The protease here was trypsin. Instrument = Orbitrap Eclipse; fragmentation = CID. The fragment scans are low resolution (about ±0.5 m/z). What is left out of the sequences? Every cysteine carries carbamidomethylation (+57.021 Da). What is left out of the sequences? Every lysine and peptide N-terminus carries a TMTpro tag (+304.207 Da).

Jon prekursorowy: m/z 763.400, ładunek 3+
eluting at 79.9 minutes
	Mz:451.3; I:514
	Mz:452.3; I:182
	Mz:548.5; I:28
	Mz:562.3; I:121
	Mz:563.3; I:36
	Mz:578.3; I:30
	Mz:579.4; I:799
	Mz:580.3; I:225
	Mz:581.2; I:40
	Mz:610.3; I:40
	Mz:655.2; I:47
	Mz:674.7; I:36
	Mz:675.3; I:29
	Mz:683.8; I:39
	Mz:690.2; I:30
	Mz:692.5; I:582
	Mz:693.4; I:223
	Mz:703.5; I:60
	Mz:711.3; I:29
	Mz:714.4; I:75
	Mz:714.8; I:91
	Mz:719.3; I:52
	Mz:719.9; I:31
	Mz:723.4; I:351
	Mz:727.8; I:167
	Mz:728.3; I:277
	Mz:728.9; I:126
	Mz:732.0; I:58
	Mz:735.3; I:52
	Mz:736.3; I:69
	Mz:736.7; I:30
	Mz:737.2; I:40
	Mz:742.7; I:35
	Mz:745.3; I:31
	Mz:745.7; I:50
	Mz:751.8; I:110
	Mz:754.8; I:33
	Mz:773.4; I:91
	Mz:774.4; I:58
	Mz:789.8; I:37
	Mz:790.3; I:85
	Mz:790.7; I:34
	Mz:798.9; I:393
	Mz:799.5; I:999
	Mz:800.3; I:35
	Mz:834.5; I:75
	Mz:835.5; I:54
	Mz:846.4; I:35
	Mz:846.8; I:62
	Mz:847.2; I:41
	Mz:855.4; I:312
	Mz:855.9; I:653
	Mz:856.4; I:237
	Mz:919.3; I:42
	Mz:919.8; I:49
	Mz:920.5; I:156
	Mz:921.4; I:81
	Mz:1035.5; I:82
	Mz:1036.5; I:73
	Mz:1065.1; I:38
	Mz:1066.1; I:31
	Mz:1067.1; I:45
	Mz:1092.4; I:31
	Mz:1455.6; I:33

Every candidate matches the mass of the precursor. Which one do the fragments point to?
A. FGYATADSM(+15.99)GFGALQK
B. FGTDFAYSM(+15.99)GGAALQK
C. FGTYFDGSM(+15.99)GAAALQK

Result: C, FGTYFDGSM(+15.99)GAAALQK. How many b and y ions does each candidate match? 6 for A, 8 for B and 10 for C.

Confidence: 0.99
Ions assigned:
451.3: y(1)
562.3: y(2)-NH3
563.3: y(2)-NH3 M+1
579.4: y(2)
580.3: y(2) M+1
610.3: b(3)
692.5: y(3)
693.4: y(3) M+1
728.3: b(11)(2+)
773.4: b(4)
774.4: b(4) M+1
790.3: b(13)-H2O(2+) or b(13)-NH3(2+)
798.9: b(13)(2+)
834.5: y(5)
846.4: b(14)-H2O(2+)
855.9: b(14)(2+)
920.5: b(5)
921.4: b(5) M+1
1035.5: b(6)